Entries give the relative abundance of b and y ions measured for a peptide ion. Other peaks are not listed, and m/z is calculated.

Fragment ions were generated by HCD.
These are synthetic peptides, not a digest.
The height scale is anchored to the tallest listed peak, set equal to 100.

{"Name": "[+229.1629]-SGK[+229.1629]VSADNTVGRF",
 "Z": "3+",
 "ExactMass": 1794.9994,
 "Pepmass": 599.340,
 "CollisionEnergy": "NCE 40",
 "peak_mz": [166.086,317.202,366.244,374.224,379.209,415.779,459.295,478.277,494.813,552.327,579.325,609.348,659.872,693.368,709.406,737.917,740.409,808.395,879.432,966.464,1065.532],
 "relInt": [8,17,22,6,7,22,19,7,12,100,14,63,39,69,9,15,9,8,9,16,8],
 "assignment": ["y1","b1","b3^2+","b2","y3","b4^2+","b5^2+","y4","b6^2+","b7^2+","y5","b8^2+","b9^2+","y6","b10^2+","b11^2+","y12^2+","y7","y8","y9","y10"]}

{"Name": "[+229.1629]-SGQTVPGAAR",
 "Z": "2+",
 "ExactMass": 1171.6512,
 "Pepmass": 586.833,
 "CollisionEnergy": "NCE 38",
 "peak_mz": [175.119,317.202,374.224,471.267,502.282,570.336,603.330,671.383,702.398,799.451,856.464,927.510,998.547],
 "relInt": [83,33,17,50,25,8,83,17,100,8,42,17,17],
 "assignment": ["y1","b1","b2","y5","b3","y6","b4","y7","b5","b6","y9","b8","b9"]}

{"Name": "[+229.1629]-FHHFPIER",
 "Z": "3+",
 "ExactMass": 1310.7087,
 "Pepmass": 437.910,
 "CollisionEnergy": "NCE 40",
 "peak_mz": [175.119,257.652,304.162,326.182,377.239,399.716,417.246,514.298,651.356,661.367],
 "relInt": [25,6,4,5,43,1,6,100,3,7],
 "assignment": ["y1","y4^2+","y2","b3^2+","b1","y6^2+","y3","y4","b3","y5"]}

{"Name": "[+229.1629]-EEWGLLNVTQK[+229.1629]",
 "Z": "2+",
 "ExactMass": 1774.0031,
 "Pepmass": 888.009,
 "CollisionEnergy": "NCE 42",
 "peak_mz": [359.213,376.276,488.255,504.334,605.382,674.335,704.450,731.356,818.493,844.440,931.577,957.524,1071.567,1101.683,1170.636,1271.683,1287.762,1399.742],
 "relInt": [88,86,100,30,37,26,11,72,15,44,8,19,24,6,5,1,2,1],
 "assignment": ["b1","y1","b2","y2","y3","b3","y4","b4","y5","b5","y6","b6","b7","y8","b8","b9","y9","b10"]}

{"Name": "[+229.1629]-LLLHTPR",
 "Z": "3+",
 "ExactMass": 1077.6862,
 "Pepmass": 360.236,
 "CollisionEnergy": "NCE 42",
 "peak_mz": [175.119,255.643,272.172,343.254,373.219,456.338,510.278,569.422],
 "relInt": [36,3,23,100,11,43,5,7],
 "assignment": ["y1","y4^2+","y2","b1","y3","b2","y4","b3"]}

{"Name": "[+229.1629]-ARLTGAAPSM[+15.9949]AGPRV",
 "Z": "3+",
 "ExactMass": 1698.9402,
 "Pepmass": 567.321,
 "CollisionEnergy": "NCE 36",
 "peak_mz": [229.158,400.253,415.713,428.262,435.772,484.298,499.299,527.814,601.332,665.361,830.419,870.536],
 "relInt": [20,40,60,20,100,20,40,60,40,20,40,40],
 "assignment": ["b2^2+","b6^2+","y8^2+","y4","b7^2+","b8^2+","y5","b9^2+","b10^2+","b12^2+","y8","b7"]}

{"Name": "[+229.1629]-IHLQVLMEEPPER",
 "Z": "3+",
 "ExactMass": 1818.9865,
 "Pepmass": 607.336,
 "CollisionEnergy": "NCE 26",
 "peak_mz": [175.119,240.660,249.637,297.202,343.254,361.232,401.214,410.766,444.200,467.308,480.313,498.267,500.742,532.828,593.397,597.349,627.310,661.871,710.397,721.456,756.352,820.524,887.393,933.608,1000.477,1064.649,1099.545,1227.604,1322.734],
 "relInt": [4,1,7,3,2,87,3,100,3,53,13,50,1,11,13,16,17,14,1,10,33,10,48,7,29,1,12,1,2],
 "assignment": ["y1","b2^2+","y4^2+","b3^2+","b1","b4^2+","y3","b5^2+","y7^2+","b6^2+","b2","y4","y8^2+","b7^2+","b3","b8^2+","y5","b9^2+","b10^2+","b4","y6","b5","y7","b6","y8","b7","y9","y10","b9"]}

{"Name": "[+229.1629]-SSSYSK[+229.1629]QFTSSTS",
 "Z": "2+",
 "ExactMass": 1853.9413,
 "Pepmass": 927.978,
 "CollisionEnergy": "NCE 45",
 "peak_mz": [207.098,317.202,404.234,491.266,549.813,613.843,654.330,687.377,737.901,741.362],
 "relInt": [9,90,77,100,34,49,66,18,8,58],
 "assignment": ["y2","b1","b2","b3","b6^2+","b7^2+","b4","b8^2+","b9^2+","b5"]}

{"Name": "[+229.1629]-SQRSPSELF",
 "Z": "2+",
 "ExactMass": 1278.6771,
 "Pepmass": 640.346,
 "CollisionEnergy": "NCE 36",
 "peak_mz": [166.086,279.170,317.202,344.701,436.743,445.261,501.264,557.806,592.298,601.362,679.330,688.394,835.431,872.479,963.489,1001.521,1114.605],
 "relInt": [16,10,7,9,11,9,100,23,6,6,3,5,3,3,4,19,3],
 "assignment": ["y1","y2","b1","b4^2+","b6^2+","b2","b7^2+","b8^2+","y5","b3","y6","b4","y7","b6","y8","b7","b8"]}

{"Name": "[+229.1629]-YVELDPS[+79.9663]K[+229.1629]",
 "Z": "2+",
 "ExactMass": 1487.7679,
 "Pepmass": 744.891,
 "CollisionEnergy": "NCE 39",
 "peak_mz": [376.276,393.234,492.302,621.345,734.429,849.456],
 "relInt": [41,87,40,67,20,100],
 "assignment": ["y1","b1","b2","b3","b4","b5"]}

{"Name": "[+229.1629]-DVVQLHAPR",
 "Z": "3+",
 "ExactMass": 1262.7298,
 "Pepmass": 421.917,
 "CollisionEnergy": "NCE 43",
 "peak_mz": [175.119,240.638,272.172,343.209,345.197,444.266,480.268,543.334,593.352,671.393,721.410,784.477,820.479],
 "relInt": [35,14,31,34,100,99,29,49,8,19,3,1,2],
 "assignment": ["y1","y4^2+","y2","y3","b1","b2","y4","b3","y5","b4","y6","b5","y7"]}

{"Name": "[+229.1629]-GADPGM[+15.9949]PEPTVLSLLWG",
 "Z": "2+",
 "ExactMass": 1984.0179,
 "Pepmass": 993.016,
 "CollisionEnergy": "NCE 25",
 "peak_mz": [262.119,358.229,375.203,473.256,774.365,1000.461,1198.561,1297.630,1410.714,1497.746,1610.830,1723.914],
 "relInt": [12,2,10,29,100,90,12,21,15,4,12,6],
 "assignment": ["y2","b2","y3","b3","b6","b8","b10","b11","b12","b13","b14","b15"]}

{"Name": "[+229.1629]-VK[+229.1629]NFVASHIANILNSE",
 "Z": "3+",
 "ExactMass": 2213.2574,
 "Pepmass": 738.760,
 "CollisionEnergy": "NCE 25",
 "peak_mz": [148.060,235.092,343.752,349.135,462.219,474.308,523.842,559.360,575.304,602.876,671.406,727.948,760.384,763.466,820.488,877.030,933.572,990.593,1034.109],
 "relInt": [9,53,6,47,28,6,12,9,9,9,47,75,9,59,69,100,84,31,3],
 "assignment": ["y1","y2","b2^2+","y3","y4","b4^2+","b5^2+","b6^2+","y5","b7^2+","b8^2+","b9^2+","y7","b10^2+","b11^2+","b12^2+","b13^2+","b14^2+","b15^2+"]}

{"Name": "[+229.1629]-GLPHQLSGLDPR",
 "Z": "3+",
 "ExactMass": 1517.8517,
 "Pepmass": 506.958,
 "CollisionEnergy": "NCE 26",
 "peak_mz": [175.119,272.172,317.697,381.727,400.276,438.269,481.785,497.328,510.295,557.304,566.837,616.841,624.351,634.387,644.336,757.420,762.446,885.479],
 "relInt": [3,100,5,27,5,16,8,2,5,1,4,1,96,11,5,5,3,2],
 "assignment": ["y1","y2","b4^2+","b5^2+","b2","b6^2+","b7^2+","b3","b8^2+","y5","b9^2+","y11^2+","b10^2+","b4","y6","y7","b5","y8"]}